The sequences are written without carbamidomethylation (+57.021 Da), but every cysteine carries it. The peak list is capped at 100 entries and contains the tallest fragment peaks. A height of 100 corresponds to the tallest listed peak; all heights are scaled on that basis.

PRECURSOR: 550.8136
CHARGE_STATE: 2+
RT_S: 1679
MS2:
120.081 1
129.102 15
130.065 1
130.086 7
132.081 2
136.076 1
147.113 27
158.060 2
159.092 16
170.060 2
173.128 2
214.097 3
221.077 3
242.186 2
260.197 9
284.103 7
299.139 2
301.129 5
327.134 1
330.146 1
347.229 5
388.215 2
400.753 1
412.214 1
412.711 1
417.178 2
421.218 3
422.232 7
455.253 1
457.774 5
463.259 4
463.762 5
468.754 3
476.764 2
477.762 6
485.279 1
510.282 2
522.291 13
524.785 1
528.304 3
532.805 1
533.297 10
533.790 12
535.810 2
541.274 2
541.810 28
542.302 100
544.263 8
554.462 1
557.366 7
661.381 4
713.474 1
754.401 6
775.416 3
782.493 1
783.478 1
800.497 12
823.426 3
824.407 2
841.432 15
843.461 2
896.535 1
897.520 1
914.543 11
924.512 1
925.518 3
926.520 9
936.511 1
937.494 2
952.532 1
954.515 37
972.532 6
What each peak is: 147.113 y(1) | 260.197 y(2) | 347.229 y(3) | 557.366 y(5) | 800.497 y(7) | 400.753 y(7)^2 | 914.543 y(8) | 457.774 y(8)^2 | 301.129 b(2) | 544.263 b(4) | 754.401 b(6) | 841.432 b(7) | 421.218 b(7)^2 | 954.515 b(8) | 477.762 b(8)^2 | 129.102 y(1)-H2O | 130.086 y(1)-NH3 | 242.186 y(2)-H2O | 782.493 y(7)-H2O | 783.478 y(7)-NH3 | 896.535 y(8)-H2O | 897.520 y(8)-NH3 | 284.103 b(2)-NH3 | 823.426 b(7)-H2O | 824.407 b(7)-NH3 | 412.214 b(7)-H2O^2 | 412.711 b(7)-NH3^2 | 936.511 b(8)-H2O | 937.494 b(8)-NH3 | 468.754 b(8)-H2O^2 | 926.520 a(8) | 541.810 parent-H2O^2 | 542.302 parent-NH3^2 | 159.092 imm W
Candidate: WNSRPLSLK, probability 0.99
PTMs: none | Formula: C50H81N15O13 | Theoretical neutral mass: 1099.6138 Da | Precursor error: -1.1 ppm | Explained intensity: 76% | Backbone bonds with an ion: 6 of 8 | Precursor neutral mass: 1099.613 Da | Residues the ladder does not order: S3-R4, P5-L6

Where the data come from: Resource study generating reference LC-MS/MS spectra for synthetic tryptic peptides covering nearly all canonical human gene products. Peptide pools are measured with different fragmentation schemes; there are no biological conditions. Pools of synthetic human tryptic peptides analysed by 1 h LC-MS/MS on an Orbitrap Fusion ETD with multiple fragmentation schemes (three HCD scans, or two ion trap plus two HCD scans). Conditions of this sample: run type: standard. Peptides were fragmented with HCD. These are synthetic peptides, not a digest.